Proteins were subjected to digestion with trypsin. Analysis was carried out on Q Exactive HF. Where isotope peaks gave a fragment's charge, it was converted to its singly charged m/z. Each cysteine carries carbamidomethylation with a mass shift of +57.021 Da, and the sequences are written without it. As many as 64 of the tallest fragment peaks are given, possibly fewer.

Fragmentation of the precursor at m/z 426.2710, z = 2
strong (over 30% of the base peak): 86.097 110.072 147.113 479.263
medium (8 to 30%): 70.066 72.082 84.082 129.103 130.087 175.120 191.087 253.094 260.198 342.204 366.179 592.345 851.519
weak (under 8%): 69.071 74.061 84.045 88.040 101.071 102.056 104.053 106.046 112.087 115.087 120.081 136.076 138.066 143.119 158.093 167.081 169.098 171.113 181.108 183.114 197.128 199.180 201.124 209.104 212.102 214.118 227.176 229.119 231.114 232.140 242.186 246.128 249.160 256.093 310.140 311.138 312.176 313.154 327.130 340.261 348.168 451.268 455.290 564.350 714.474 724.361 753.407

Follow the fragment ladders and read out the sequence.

Precursor neutral mass is 850.527 Da (m/z 426.2710, charge state 2+).

y ions, from the C-terminus, starting at water plus a proton (19.018):
y1 147.113: +128.095 = K
y2 260.198: +113.085 = L/I
y(n) 714.474: +454.276 = a gap that this step does not resolve
MH+ - last y ion: 137.06 = H

b series, reading in from the N-terminus, initial value a proton (1.007):
b2 253.094: +252.087 = maybe D + H; order not shown
b3 366.179: +113.085 = L/I
b4 479.263: +113.084 = L/I
b5 592.345: +113.082 = L/I
Mass difference, last b ion to MH+ minus H2O: 241.18 = maybe K + L/I; order not shown

Across the two ladders, b 253.094 to the complement of y 714.474: 115.03 = D

Matched peptide: HDLLIIK. Calculated mass: 850.528 Da. Telling L from I takes more than these masses.

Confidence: 99%
Interpreted peaks: 86.097 [imm. L/I], 110.072 [imm. H], 479.263 [b4+], 147.113 [y1+], 130.087 [y1-NH3+], 129.103 [y1-H2O+], 592.345 [b5+], 84.082 [imm. K-NH3], 366.179 [b3+], 253.094 [b2+], 260.198 [y2+], 342.204 [internal DLL], 564.350 [a5+], 451.268 [a4+], 227.176 [internal LL], 348.168 [b3-H2O+], 229.119 [internal DL], 714.474 [y6+], 199.180 [internal LL-CO], 201.124 [internal DL-CO], 242.186 [y2-H2O+], 340.261 [internal LLI], 455.290 [internal DLLI], 88.040 [imm. D]